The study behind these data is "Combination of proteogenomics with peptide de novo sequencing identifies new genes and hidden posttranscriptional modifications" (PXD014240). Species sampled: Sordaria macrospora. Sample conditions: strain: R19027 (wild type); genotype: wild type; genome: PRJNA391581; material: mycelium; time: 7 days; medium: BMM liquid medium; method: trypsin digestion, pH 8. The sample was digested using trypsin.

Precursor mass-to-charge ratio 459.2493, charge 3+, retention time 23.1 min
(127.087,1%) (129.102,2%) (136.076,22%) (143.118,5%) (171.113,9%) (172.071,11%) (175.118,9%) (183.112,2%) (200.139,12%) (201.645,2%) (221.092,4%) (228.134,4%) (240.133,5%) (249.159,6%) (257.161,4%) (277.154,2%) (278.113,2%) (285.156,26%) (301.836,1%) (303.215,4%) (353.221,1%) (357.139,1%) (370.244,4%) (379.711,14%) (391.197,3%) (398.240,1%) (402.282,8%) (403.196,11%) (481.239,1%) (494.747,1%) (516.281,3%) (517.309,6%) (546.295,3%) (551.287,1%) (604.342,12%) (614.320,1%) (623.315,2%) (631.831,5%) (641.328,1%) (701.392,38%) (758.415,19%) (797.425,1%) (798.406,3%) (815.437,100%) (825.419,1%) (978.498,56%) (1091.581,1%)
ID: LGNLYGGPSDVKR (99%)
Mods: none
Molecular formula: C60H98N18O19
Precursor error: +0.4 ppm
Bonds covered: 12 of 12
Source protein: cAMP-dependent protein kinase (SMACR_07080, A0A8S8ZHK5)
Species: Sordaria macrospora
Residues the ladder does not order: none
Marked peaks: 815.44: y8; 978.50: y9; 701.39: y6; 285.16: b3; 136.08: immonium Y; 758.42: y7; 379.71: y7 2+; 200.14: NL-CO internal; 604.34: y5; 172.07: GN internal; 175.12: y1; 171.11: b2; 402.28: y3; 249.16: LY-CO internal; 517.31: y4; 631.83: y12 2+; 143.12: a2; 228.13: NL internal; 221.09: YG internal; 303.22: y2; 370.24: a4; 257.16: a3; 391.20: NLY internal; 546.30: y10 2+; 798.41: y8-NH3; 623.32: y12-NH3 2+; 277.15: LY internal; 201.65: y3 2+; 278.11: YGG internal; 398.24: b4; 481.24: y9-NH3 2+; 797.43: y8-H2O; 357.14: GPSD internal; 1091.58: y10